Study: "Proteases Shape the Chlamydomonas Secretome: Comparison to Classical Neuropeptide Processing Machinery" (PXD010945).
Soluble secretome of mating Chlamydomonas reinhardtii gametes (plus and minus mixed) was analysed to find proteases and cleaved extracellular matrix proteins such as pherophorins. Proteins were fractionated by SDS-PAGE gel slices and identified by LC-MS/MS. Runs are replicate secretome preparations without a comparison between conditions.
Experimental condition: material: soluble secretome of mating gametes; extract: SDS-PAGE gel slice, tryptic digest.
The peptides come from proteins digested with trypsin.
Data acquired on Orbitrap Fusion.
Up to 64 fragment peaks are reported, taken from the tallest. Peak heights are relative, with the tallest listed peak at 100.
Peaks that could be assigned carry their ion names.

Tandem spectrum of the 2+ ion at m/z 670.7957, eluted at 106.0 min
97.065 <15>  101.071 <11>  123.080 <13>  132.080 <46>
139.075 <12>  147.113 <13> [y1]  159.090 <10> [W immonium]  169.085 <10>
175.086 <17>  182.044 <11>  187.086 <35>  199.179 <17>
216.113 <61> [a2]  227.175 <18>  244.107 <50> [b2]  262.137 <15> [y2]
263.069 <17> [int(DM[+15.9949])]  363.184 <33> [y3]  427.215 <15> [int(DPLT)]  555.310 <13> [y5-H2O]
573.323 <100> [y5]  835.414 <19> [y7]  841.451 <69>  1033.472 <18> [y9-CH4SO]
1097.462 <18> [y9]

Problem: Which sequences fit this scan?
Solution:
- GWDM[+15.9949]FDPLTDK (confidence 99%)